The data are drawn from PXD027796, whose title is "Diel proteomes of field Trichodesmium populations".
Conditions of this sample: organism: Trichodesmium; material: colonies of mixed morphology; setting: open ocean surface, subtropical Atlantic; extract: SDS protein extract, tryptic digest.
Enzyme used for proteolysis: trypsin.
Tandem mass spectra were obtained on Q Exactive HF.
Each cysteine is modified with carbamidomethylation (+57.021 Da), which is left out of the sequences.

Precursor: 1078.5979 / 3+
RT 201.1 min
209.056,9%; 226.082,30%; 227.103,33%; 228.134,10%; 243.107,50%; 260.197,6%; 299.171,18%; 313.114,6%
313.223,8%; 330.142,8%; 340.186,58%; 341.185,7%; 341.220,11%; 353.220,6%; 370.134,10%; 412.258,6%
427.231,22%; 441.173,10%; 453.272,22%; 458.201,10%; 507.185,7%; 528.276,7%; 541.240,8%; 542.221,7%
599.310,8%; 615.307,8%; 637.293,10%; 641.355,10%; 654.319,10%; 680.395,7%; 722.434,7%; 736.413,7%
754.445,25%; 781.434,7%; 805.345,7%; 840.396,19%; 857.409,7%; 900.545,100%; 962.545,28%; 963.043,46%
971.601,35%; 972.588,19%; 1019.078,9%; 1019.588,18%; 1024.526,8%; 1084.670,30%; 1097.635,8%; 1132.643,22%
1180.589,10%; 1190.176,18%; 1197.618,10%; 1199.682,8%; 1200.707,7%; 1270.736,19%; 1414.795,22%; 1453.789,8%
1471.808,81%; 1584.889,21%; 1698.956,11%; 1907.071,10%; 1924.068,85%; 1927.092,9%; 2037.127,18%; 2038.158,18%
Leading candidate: NQSGATLNAIAGVLPELIGGSADLAPSNKTLLK
Assignment confidence: confident, 99%
Calculated monoisotopic mass: 3232.7667 Da | Precursor error: +1.6 ppm | Matched intensity: 82% | Observed mass: 3232.772 Da | Residues the ladder does not order: N1-Q2, G4-A5, T6-A9, A11-V13, P15-L17, G20-S21, P26-L31, L32-K33
Labelled peaks:
m/z 260.197: y2
m/z 900.545: y8
m/z 971.601: y9
m/z 1084.670: y10
m/z 1199.682: y11
m/z 1270.736: y12
m/z 1414.795: y14
m/z 1471.808: y15
m/z 736.413: y15(2+)
m/z 1584.889: y16
m/z 1924.068: y19
m/z 962.545: y19(2+)
m/z 2037.127: y20
m/z 1019.078: y20(2+)
m/z 1132.643: y23(2+)
m/z 243.107: b2
m/z 330.142: b3
m/z 458.201: b5
m/z 857.409: b9
m/z 1197.618: b13
m/z 1453.789: y15-H2O
m/z 1907.071: y19-NH3
m/z 226.082: b2-NH3
m/z 313.114: b3-NH3
m/z 370.134: b4-NH3
m/z 441.173: b5-NH3
m/z 541.240: b6-H2O
m/z 542.221: b6-NH3
m/z 654.319: b7-H2O
m/z 840.396: b9-NH3
m/z 1024.526: b11-NH3
m/z 1180.589: b13-NH3
m/z 227.103: int. PE
m/z 228.134: int. LN
m/z 299.171: int. LNA
m/z 340.186: int. LPE
m/z 341.220: int. IAGV
m/z 412.258: int. LNAI
m/z 427.231: int. PSNK
m/z 453.272: int. LPEL
m/z 528.276: int. PSNKT
m/z 963.043: y19(2+) iso1
m/z 1019.588: y20(2+) iso1